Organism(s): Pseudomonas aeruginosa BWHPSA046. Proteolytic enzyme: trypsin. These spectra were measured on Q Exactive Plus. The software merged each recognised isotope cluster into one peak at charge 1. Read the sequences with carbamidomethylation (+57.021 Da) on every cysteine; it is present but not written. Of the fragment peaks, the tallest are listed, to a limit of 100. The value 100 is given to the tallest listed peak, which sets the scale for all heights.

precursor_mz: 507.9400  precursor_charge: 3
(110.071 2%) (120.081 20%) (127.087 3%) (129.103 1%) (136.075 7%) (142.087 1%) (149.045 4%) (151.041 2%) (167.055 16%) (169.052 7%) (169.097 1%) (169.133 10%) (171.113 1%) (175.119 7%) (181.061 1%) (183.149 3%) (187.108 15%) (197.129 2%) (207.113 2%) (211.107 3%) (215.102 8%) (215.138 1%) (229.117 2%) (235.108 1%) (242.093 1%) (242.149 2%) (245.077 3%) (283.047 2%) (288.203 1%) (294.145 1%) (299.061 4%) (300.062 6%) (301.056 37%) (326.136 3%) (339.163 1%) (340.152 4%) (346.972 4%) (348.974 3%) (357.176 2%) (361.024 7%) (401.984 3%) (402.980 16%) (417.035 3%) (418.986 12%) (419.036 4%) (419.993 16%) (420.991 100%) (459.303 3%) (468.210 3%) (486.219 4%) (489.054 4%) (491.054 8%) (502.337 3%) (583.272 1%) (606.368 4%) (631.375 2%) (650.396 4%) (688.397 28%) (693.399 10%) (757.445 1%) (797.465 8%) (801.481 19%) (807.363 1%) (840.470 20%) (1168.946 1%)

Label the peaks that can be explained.
175.119  y1 +R
288.203  y2 +I
459.303  y3 +K[+43.0058]
606.368  y4 +F
693.399  y5 +S
840.470  y6 +F
245.077  b2 +ED
486.219  b4 +LQ
583.272  b5 +P
340.152  b3-H2O
468.210  b4-H2O
120.081  imm F

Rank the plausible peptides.
EDLQPVFSFK[+43.0058]IR
Probability: 90%
Alternatives: none

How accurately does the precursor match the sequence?
The calculated m/z is 507.9402, so the error is -0.4 ppm.

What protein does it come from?
L-threonine dehydratase (ilvA_2, A0A9P1VXC3), residues 53 to 64; number of other genes with the same peptide: 3.

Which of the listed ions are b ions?
b2, b4 and b5.

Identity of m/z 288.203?
Ion: y2. m/z: 288.203. Corresponds to the last 2 residues (IR), charge 1+.